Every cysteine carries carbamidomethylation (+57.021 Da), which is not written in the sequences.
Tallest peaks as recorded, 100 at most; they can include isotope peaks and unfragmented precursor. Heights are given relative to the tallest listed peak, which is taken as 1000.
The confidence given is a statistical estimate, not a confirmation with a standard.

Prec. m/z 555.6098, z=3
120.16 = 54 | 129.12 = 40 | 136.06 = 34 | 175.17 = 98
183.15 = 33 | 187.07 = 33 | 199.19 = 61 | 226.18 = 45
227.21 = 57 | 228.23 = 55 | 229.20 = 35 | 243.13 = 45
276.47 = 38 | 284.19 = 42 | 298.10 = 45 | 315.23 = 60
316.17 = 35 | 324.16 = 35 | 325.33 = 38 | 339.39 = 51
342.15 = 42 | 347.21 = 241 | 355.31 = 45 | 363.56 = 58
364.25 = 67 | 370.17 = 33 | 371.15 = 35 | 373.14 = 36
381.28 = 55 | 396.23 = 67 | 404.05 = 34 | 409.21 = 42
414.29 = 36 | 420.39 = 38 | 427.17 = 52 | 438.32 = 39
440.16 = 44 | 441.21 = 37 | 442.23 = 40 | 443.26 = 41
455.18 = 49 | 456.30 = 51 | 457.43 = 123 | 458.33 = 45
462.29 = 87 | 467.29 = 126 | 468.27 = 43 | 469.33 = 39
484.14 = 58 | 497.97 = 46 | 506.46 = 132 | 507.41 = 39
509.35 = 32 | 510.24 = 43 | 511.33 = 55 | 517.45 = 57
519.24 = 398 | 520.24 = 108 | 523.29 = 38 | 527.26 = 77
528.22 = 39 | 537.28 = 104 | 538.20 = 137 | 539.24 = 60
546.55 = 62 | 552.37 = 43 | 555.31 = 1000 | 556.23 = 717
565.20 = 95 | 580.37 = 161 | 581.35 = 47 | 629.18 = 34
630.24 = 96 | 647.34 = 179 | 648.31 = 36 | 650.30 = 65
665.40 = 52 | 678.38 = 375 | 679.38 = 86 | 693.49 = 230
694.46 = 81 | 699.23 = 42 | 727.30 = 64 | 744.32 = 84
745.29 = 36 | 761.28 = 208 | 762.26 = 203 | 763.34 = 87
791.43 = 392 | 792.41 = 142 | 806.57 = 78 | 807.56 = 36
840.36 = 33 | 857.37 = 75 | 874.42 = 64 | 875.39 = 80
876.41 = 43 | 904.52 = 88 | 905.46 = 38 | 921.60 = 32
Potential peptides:
  RGIS(+79.97)ALLLNQGDGDR (prob. 0.99)
Monoisotopic mass: 1663.8043 Da; Bonds covered: 9 of 14; Source protein: Sodium/calcium exchanger 2 (SLC8A2, Q9UPR5); Position in protein: 619-633; Precursor neutral mass: 1663.808 Da; Residues whose order the peaks leave open: R1-A5, G13-D14
Interpreted peaks: 175.17 (y1) | 347.21 (y3) | 462.29 (y4) | 519.24 (y5) | 647.34 (y6) | 761.28 (y7) | 381.28 (y7++) | 874.42 (y8) | 565.20 (b5) | 678.38 (b6) | 791.43 (b7) | 904.52 (b8) | 630.24 (y6-NH3) | 467.29 (b5-H3PO4) | 580.37 (b6-H3PO4) | 693.49 (b7-H3PO4) | 806.57 (b8-H3PO4) | 129.12 (a1) | 523.29 (p-H3PO4+++) | 468.27 (b5-H3PO4 isotope) | 520.24 (y5 isotope) | 581.35 (b6-H3PO4 isotope) | 648.31 (y6 isotope) | 679.38 (b6 isotope) | 694.46 (b7-H3PO4 isotope) | 792.41 (b7 isotope) | 807.56 (b8-H3PO4 isotope) | 905.46 (b8 isotope)

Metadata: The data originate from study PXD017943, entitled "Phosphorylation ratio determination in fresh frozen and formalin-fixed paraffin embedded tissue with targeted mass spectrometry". The biological material was derived from Homo sapiens. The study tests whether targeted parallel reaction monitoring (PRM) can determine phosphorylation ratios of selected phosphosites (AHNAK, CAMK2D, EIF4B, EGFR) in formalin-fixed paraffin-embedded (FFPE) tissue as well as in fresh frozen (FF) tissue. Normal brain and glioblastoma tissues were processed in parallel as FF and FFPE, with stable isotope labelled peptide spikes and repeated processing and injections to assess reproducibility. The sample: material: fresh frozen brain tissue; clinical group: normal brain. The measurements were made on Orbitrap Fusion Lumos. Fragment tolerance: 0.5 m/z.